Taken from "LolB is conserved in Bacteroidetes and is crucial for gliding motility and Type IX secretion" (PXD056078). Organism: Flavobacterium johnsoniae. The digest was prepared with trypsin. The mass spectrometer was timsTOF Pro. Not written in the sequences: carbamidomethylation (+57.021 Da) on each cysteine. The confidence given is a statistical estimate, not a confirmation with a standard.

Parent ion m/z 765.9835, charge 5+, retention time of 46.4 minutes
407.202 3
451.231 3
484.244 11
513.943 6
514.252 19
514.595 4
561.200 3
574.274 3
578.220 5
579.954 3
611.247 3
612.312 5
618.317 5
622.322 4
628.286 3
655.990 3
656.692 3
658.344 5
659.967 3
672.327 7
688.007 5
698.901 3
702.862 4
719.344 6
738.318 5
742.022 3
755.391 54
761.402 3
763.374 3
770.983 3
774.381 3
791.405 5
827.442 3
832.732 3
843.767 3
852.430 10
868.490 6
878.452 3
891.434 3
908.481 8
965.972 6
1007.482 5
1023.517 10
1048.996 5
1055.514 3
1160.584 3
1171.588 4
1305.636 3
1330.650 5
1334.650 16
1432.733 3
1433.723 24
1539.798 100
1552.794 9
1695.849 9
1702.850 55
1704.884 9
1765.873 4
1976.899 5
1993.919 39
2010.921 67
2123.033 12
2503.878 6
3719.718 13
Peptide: KFMAEMKPNSVAVFNSNDIYPISADSTLPFAQHR
Match probability: 90%
Error: +4.1 ppm; Bonds covered: 12 of 33; Source protein: Xaa-Pro aminopeptidase (SAMN05444388_109128, A0A1M5S5B0); Protein's organism: Flavobacterium johnsoniae; Measured neutral mass: 3824.881 Da; Residues whose order the peaks leave open: K1-M6, K7-A12, F14-S16, P21-A24, D25-T27, F30-R34
Ion assignments: 658.344 = y5 | 755.391 = y6 | 868.490 = y7 | 1171.588 = y10 | 1539.798 = y14 | 513.943 = y14(3+) | 1702.850 = y15 | 908.481 = y16(2+) | 965.972 = y17(2+) | 738.318 = b6 | 1334.650 = b12 | 1433.723 = b13 | 891.434 = b16(2+) | 2010.921 = b18 | 761.402 = y14-H2O(2+) | 574.274 = b10-NH3(2+) | 1993.919 = b18-NH3